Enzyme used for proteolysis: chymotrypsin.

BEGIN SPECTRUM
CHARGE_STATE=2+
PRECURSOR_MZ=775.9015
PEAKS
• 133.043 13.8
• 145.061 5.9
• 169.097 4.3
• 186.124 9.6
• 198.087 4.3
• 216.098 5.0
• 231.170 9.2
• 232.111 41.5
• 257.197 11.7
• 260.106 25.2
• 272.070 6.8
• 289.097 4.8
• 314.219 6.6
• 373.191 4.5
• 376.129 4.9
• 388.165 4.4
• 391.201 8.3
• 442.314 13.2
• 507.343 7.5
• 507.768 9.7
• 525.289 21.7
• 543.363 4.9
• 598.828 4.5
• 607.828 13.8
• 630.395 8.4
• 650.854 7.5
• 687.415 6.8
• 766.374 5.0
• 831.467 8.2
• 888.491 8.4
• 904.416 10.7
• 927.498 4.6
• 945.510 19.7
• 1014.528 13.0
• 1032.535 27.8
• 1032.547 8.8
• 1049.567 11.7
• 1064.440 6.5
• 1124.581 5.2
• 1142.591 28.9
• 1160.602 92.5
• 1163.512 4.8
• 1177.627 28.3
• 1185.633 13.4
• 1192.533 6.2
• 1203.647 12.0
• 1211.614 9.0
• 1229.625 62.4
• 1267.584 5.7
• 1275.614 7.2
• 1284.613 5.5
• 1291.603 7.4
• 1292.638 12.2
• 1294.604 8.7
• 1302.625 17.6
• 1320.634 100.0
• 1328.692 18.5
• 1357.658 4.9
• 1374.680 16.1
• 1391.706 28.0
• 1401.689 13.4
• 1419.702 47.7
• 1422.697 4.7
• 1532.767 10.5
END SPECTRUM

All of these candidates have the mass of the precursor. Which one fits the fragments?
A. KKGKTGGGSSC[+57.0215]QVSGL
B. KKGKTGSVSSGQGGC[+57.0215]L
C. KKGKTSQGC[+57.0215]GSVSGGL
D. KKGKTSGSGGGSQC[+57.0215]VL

D
Match counts for b and y ions: 8 for A, 8 for B, 9 for C and 17 for D.

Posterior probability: 99%
Peak labels:
  133.043 immonium C(cam)
  145.061 internal SG
  186.124 internal KG
  198.087 internal SQ-H2O
  216.098 internal SQ
  231.170 y2
  232.111 internal C[+57.0215]V-CO
  257.197 b2
  260.106 internal C[+57.0215]V
  289.097 internal QC[+57.0215]
  314.219 b3
  373.191 y3-H2O
  376.129 internal SQC[+57.0215]
  388.165 internal QC[+57.0215]V
  391.201 y3
  442.314 b4
  507.768 b12-H2O++
  543.363 b5
  630.395 b6
  687.415 b7
  831.467 b9
  888.491 b10
  927.498 b11-H2O
  945.510 b11
  1014.528 b12-H2O
  1032.547 b12
  1142.591 b13-H2O
  1160.602 b13
  1292.638 a14
  1294.604 y14
  1302.625 b14-H2O
  1320.634 b14
  1391.706 a15
  1401.689 b15-H2O
  1419.702 b15
  1422.697 y15